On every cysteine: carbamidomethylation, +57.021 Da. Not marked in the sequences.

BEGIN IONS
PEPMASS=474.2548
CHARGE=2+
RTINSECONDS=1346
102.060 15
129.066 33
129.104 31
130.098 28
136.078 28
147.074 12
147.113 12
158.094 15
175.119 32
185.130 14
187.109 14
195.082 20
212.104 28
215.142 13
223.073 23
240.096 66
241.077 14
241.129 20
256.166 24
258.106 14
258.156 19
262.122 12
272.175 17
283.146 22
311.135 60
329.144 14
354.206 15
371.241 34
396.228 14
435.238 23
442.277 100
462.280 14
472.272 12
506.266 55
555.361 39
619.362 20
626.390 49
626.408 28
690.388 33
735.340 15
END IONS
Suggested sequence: EQALALM(+15.99)R (99%)
Modifications: oxidation on M7
Monoisotopic mass: 946.4906 Da
Mass error: +4.7 ppm
Intensity explained: 53%
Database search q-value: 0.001
From protein: Dipeptidase 3 (Dpep3, Q9DA79)
Residues: 79-86
Precursor neutral mass: 946.495 Da
Order not shown by the fragments: E1-Q2, L6-M7
Ion assignments: y1-NH3 = 158.094, y1 = 175.119, b2-H2O = 240.096, b2-NH3 = 241.077, int. ALA = 256.166, b2 = 258.106, y2-CH4SO = 258.156, b3-H2O = 311.135, b3 = 329.144, y3-CH4SO = 371.241, y3 = 435.238, y4-CH4SO = 442.277, y4 = 506.266, y5-CH4SO = 555.361, y5 = 619.362, y6 = 690.388

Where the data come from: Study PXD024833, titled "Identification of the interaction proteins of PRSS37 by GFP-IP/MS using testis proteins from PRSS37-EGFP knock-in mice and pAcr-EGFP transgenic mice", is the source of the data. organism=Mus musculus. Experimental condition: material: testis; genotype: PRSS37-EGFP knock-in heterozygous; extract: anti-GFP immunoprecipitation. The protein sample was treated with trypsin for digestion. Measured on TripleTOF 5600.